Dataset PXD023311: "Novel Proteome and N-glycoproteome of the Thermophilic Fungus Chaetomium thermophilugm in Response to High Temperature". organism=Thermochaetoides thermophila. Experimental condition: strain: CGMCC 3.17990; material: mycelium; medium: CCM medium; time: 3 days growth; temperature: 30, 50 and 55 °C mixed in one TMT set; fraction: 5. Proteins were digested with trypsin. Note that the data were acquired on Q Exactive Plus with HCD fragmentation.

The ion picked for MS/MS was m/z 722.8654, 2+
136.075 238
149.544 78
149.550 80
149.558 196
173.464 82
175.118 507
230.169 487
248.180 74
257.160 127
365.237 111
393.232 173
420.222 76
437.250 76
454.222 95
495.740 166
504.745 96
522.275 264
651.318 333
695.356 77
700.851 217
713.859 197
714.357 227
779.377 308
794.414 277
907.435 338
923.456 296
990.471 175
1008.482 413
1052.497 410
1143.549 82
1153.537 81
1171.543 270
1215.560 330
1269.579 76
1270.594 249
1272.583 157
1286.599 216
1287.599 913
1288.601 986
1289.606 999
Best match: (+229.16)-YEEQQTYVR
Posterior probability: 99%
Monoisotopic mass: 1443.7197 Da | Explained intensity: 52% | Bonds covered: 8 of 8 | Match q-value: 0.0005 | Protein match: Uncharacterized protein (CTHT_0063150, G0SEB4) | Protein positions: 293-301 | Observed mass: 1443.716 Da
Ions assigned: 175.118 y1 | 437.250 y3 | 794.414 y6 | 923.456 y7 | 1052.497 y8 | 393.232 b1 | 522.275 b2 | 651.318 b3 | 779.377 b4 | 907.435 b5 | 1008.482 b6 | 1171.543 b7 | 257.160 y2-NH3 | 420.222 y3-NH3 | 990.471 b6-H2O | 1153.537 b7-H2O | 365.237 a1 | 1143.549 a7 | 713.859 p-H2O²⁺ | 714.357 p-NH3²⁺ | 136.075 immonium Y | 230.169 cleaved tag